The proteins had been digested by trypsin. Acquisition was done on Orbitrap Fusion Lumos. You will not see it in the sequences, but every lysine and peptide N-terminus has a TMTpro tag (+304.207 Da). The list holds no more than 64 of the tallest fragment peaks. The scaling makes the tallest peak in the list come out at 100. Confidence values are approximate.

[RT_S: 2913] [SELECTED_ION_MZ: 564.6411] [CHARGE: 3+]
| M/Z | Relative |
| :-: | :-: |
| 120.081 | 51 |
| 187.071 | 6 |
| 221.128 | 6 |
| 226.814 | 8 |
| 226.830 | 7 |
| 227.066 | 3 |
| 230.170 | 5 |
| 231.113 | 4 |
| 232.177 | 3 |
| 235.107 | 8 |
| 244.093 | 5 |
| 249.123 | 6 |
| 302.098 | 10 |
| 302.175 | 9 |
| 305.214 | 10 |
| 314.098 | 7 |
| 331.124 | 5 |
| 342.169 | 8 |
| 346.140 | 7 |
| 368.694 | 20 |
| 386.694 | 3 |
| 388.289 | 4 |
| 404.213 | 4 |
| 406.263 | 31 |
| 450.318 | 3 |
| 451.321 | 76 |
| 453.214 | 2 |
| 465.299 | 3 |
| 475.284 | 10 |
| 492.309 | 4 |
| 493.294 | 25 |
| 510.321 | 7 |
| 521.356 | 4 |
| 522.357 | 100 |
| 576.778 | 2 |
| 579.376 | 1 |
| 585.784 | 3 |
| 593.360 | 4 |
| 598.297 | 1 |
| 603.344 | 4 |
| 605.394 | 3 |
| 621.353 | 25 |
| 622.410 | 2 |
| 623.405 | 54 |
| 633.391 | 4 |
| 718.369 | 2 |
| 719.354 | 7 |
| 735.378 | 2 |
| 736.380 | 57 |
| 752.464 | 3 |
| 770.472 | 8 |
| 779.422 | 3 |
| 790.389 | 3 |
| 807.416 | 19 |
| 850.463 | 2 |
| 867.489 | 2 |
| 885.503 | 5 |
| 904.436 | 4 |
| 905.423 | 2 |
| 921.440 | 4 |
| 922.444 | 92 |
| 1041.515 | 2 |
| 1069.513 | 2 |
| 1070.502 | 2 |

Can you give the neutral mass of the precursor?
Result 1690.901 Da; calc: (m/z − 1.00728) × 3.

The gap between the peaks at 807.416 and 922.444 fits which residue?
Observed difference: 115.028. Matching residue: aspartate (D). Residue mass: 115.027.

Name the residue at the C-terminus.
The residue is lysine (K).

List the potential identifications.
TSQDADFTAK (99%)

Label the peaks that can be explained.
451.321 y1+ | 522.357 y2+ | 623.405 y3+ | 770.472 y4+ | 885.503 y5+ | 406.263 b1+ | 493.294 b2+ | 621.353 b3+ | 736.380 b4+ | 807.416 b5+ | 922.444 b6+ | 1069.513 b7+ | 605.394 y3-H2O+ | 752.464 y4-H2O+ | 867.489 y5-H2O+ | 475.284 b2-H2O+ | 603.344 b3-H2O+ | 718.369 b4-H2O+ | 719.354 b4-NH3+ | 790.389 b5-NH3+ | 904.436 b6-H2O+ | 905.423 b6-NH3+ | 465.299 a2+ | 593.360 a3+ | 779.422 a5+ | 1041.515 a7+ | 187.071 int(DA) | 221.128 int(FT-CO) | 231.113 int(FT-H2O) | 244.093 int(QD) | 249.123 int(FT) | 302.098 int(DAD) | 331.124 int(SQD) | 120.081 F immonium | 305.214 whole tag

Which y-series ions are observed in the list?
y1, y2, y3, y4 and y5.

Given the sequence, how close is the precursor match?
Computed m/z 564.6414, giving -0.5 ppm error.

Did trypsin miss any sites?
Missed cleavages: none.